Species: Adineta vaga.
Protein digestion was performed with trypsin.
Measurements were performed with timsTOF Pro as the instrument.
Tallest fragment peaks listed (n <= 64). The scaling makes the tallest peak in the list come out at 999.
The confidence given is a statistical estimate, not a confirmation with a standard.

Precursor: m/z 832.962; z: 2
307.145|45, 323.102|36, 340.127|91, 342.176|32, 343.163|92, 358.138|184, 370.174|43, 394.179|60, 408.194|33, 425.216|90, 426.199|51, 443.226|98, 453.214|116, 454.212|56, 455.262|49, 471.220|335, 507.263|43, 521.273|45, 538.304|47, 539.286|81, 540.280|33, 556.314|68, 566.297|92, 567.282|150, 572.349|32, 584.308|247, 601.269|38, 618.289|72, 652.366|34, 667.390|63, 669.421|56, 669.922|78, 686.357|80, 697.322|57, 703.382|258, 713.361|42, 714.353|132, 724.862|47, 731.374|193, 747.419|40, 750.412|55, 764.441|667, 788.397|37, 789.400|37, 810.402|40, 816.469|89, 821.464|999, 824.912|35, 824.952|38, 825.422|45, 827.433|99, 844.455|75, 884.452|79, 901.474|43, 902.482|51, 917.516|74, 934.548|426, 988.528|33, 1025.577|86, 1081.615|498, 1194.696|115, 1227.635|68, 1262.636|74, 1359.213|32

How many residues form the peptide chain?
15 residues in total.

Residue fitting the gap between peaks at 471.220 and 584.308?
Gap: 113.088 | Match: leucine or isoleucine (L/I) | Residue mass: 113.084

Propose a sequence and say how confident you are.
ENNLIFIGPPPNAIR
Chance of being right: 99%

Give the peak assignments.
b3-H2O = 340.127, internal NNL = 342.176, b3 = 358.138, a4 = 443.226, b4-H2O = 453.214, internal NNLI = 455.262, b4 = 471.220, b5-H2O = 566.297, b5-NH3 = 567.282, b5 = 584.308, y6 = 667.390, a6 = 703.382, b6-H2O = 713.361, b6-NH3 = 714.353, b6 = 731.374, y7-NH3 = 747.419, y7 = 764.441, y8 = 821.464, b7-NH3 = 827.433, b7 = 844.455, b8-NH3 = 884.452, b8 = 901.474, y9-NH3 = 917.516, y9 = 934.548, y10 = 1081.615, y11 = 1194.696

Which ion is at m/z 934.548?
The signal at m/z 934.548 is annotated y9: the last 9 residues (IGPPPNAIR), charge 1+.

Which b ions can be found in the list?
b3, b4, b5, b6, b7 and b8.

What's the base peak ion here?
At m/z 821.464: y8, corresponding to the last 8 residues (GPPPNAIR), charge 1+.